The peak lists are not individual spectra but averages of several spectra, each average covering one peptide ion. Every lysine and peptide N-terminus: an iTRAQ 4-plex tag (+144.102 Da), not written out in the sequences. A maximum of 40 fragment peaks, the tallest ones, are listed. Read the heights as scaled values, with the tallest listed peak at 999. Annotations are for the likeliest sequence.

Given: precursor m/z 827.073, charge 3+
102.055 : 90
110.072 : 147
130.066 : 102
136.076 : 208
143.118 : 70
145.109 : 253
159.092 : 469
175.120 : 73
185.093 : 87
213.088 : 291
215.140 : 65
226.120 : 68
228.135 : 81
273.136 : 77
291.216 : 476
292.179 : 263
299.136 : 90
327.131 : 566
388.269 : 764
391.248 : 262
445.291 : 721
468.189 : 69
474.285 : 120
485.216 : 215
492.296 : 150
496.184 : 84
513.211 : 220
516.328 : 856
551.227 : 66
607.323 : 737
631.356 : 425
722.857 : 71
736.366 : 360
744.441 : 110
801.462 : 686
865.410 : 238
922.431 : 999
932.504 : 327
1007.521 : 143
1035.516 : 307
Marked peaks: 291.22 y1 +K, 388.27 y2 +P, 445.29 y3 +G, 516.33 y4 +A, 631.36 y5 +D, 744.44 y6 +L, 801.46 y7 +G, 932.50 y8 +M, 722.86 y12++, 292.18 b1 +F, 391.25 b2 +V, 492.30 b3 +T, 607.32 b4 +D, 736.37 b5 +E, 865.41 b6 +E, 922.43 b7 +G, 1035.52 b8 +I, 474.29 b3-H2O, 1007.52 a8, 185.09 int(PD-CO), 213.09 int(PD), 226.12 int(AGP), 327.13 int(PDN), 513.21 int(PDNW), 102.06 imm E, 159.09 imm W, 145.11 whole tag
Leading candidate: FVTDEEGIPDNWMGLDAGPK
Estimated confidence: 99%
Other contenders: -
Modified residues: only the fixed ones; Theoretical neutral mass: 2478.1981 Da; Share of listed intensity explained: 88%; Source protein: Phosphoglycerate kinase (PGK, P27362); Residues whose order the peaks leave open: P9-W12

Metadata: Organism(s): Plasmodium falciparum. Fragmentation = HCD.